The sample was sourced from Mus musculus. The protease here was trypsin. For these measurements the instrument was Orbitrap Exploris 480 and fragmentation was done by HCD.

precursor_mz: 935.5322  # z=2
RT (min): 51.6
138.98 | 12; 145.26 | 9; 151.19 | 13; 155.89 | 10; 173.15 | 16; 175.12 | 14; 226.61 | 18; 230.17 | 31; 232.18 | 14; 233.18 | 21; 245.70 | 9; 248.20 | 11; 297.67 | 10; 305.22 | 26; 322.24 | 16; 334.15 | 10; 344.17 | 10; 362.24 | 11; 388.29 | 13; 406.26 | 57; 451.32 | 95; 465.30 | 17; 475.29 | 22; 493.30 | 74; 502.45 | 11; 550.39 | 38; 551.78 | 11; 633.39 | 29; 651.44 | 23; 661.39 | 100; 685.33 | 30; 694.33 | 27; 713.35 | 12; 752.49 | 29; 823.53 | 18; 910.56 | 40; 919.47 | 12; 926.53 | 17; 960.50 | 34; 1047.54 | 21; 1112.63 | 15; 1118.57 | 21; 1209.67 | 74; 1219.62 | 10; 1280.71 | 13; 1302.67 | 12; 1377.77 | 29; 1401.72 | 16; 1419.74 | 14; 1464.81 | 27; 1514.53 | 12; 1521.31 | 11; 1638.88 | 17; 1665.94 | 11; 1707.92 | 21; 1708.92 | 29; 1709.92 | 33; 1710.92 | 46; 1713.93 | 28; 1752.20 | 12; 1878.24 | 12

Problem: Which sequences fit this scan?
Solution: [+304.2071]-TSPAPSDSATTVK[+304.2071] (99%)

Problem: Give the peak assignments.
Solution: 451.32 [y1], 550.39 [y2], 651.44 [y3], 752.49 [y4], 823.53 [y5], 910.56 [y6], 1112.63 [y8], 1209.67 [y9], 1280.71 [y10], 1377.77 [y11], 1464.81 [y12], 406.26 [b1], 493.30 [b2], 661.39 [b4], 960.50 [b7], 1047.54 [b8], 1118.57 [b9], 1219.62 [b10], 1419.74 [b12], 475.29 [b2-H2O], 1302.67 [b11-H2O], 1401.72 [b12-H2O], 465.30 [a2], 633.39 [a4], 926.53 [parent-H2O 2+], 305.22 [tag ion]

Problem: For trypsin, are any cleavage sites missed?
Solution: None present.